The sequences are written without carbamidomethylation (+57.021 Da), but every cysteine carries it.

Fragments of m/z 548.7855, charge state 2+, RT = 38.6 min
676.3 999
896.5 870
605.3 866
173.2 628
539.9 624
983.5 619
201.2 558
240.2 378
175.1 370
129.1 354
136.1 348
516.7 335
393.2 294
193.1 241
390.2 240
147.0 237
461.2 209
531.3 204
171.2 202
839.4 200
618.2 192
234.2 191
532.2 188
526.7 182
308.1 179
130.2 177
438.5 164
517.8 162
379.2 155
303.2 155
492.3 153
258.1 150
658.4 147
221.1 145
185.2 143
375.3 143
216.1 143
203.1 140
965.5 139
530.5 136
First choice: LSGYAGSAGVSK, 0.99
Molecular formula: C47H77N13O17; Matched intensity: 74%; Order not shown by the fragments: G6-S7, G9-V10
Peak assignments: y8 at 676.3, y10 at 896.5, y7 at 605.3, a2 at 173.2, prec-H2O(2+) at 539.9, y11 at 983.5, b2 at 201.2, b3-H2O at 240.2, y1-H2O at 129.1, immonium Y at 136.1, a4 at 393.2, y4 at 390.2, y1 at 147.0, y5 at 461.2, b6-H2O or y6-NH3 at 531.3, y9 at 839.4, b7-H2O at 618.2, y2 at 234.2, y7(2+) at 303.2, b5 at 492.3, b3 at 258.1, y8-H2O at 658.4, y2-H2O at 216.1, y11-H2O at 965.5

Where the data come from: The material is from Salmonella phage SPN3US. Recorded for this sample: material: cells; medium: M9CA medium with glucose. Digestion: trypsin. Tandem mass spectra were obtained on Orbitrap Fusion Lumos. Low-resolution MS/MS; allow 0.5 m/z on fragment masses.